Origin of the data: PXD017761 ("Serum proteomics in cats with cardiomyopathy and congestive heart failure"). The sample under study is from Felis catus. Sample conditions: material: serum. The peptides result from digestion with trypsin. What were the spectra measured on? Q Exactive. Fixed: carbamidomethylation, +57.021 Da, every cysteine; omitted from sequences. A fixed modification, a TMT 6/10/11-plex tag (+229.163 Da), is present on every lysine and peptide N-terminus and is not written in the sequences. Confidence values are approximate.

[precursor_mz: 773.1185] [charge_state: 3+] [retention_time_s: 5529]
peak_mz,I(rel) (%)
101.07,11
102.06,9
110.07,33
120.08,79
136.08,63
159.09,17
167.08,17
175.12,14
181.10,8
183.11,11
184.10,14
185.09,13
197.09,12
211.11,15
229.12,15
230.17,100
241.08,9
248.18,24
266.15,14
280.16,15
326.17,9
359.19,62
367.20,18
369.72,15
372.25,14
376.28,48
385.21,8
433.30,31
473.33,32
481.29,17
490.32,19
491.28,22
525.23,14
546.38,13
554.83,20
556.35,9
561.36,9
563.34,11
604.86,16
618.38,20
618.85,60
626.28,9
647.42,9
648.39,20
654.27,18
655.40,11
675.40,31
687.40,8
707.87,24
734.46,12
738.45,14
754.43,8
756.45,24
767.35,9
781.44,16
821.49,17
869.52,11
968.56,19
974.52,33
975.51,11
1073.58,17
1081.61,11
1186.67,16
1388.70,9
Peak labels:
mz,ion
376.28,y1
433.30,y2
546.38,y3
647.42,y4
734.46,y5
821.49,y6
968.56,y7
481.29,b5++
554.83,b6++
618.85,b7++
675.40,b8++
359.19,internal STLG
101.07,imm. Q
120.08,imm. F
230.17,cleaved tag
Assignment: DKSTAFQLFSSTLGK (confidence 0.99)
Error: +1.7 ppm | Explained intensity: 40% | Bonds covered: 10 of 14 | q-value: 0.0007 | Organism: Felis catus | Neutral mass: 2316.334 Da | Order not shown by the fragments: D1-A5